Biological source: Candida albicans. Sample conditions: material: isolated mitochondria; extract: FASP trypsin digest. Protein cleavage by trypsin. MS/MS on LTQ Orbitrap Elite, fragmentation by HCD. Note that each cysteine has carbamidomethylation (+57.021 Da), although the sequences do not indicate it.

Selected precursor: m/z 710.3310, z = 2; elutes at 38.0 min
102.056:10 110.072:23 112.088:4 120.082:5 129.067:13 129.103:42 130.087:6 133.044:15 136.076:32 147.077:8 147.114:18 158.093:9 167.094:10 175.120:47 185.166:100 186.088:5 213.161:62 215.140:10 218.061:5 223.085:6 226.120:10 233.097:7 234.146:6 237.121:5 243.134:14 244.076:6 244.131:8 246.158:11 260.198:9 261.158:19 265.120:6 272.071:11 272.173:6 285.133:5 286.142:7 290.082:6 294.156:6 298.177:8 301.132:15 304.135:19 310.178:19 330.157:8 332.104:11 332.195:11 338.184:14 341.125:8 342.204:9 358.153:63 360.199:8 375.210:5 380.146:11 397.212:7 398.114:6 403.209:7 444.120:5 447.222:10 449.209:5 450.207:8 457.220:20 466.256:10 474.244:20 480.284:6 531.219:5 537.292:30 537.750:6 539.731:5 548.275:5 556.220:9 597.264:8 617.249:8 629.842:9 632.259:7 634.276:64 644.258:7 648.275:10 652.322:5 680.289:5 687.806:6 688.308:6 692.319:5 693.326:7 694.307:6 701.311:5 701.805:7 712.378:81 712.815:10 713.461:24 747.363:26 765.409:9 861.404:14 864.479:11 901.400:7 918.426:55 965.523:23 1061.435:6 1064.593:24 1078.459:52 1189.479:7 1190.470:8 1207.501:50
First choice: VLECGNICNNAR, 0.99
Modified residues: only the fixed ones | Error: +5.6 ppm | Organism: Candida albicans
Matched peaks: immonium E (102.056), immonium R-NH3 (112.088), immonium C(cam) (133.044), y1-NH3 (158.093), y1 (175.120), a2 (185.166), b2 (213.161), y2 (246.158), int. CGN (332.104), b3 (342.204), y3 (360.199), y4-NH3 (457.220), y4 (474.244), y9-NH3++ (531.219), y9++ (539.731), y5-NH3 (617.249), y5 (634.276), y6 (747.363), y7 (861.404), y8-NH3 (901.400), y8 (918.426), y9-NH3 (1061.435), y9 (1078.459), y10-NH3 (1190.470), y10 (1207.501)